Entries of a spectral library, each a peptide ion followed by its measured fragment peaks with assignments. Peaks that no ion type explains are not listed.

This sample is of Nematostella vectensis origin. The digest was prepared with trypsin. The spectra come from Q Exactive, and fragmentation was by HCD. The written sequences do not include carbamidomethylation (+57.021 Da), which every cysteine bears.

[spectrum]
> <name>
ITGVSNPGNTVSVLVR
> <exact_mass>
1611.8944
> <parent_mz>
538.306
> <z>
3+
#ProductMz	INTENSITY	Ion
175.119	21	y_1
187.144	36	a_2
215.139	39	b_2
244.165	69	a_3
269.125	14	int. NPG
387.270	13	y_3
486.341	10	y_4
512.300	16	y_10-H2O++
512.796	18	y_10-NH3++
572.307	12	b_6
573.373	100	y_5
672.450	21	y_6
773.494	18	y_7
Posterior probability: 0.99

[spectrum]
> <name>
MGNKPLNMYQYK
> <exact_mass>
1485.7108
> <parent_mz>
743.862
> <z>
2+
#ProductMz	INTENSITY	Ion
104.053	16	immonium M
129.102	78	y_1-H2O
130.086	15	y_1-NH3
136.076	30	immonium Y
147.113	25	y_1
189.070	12	b_2
243.146	20	int. NK
300.166	11	int. GNK
303.112	27	b_3
310.176	30	y_2
325.187	5	int. PLN
414.180	16	b_4-NH3
421.207	4	y_3-NH3
431.208	6	b_4
438.234	11	y_3
592.804	5	y_9++
601.292	4	y_4
619.291	4	int. PLNMY
649.830	4	y_10++
678.342	5	y_11++
732.340	5	y_5
734.853	5	precursor-H2O++
735.349	11	precursor-NH3++
735.848	13	precursor-NH3++ iso1
747.344	13	int. PLNMYQ
846.376	5	y_6
886.418	11	b_8
1039.487	10	y_8-NH3
1049.482	5	b_9
1056.517	100	y_8
Posterior probability: 0.99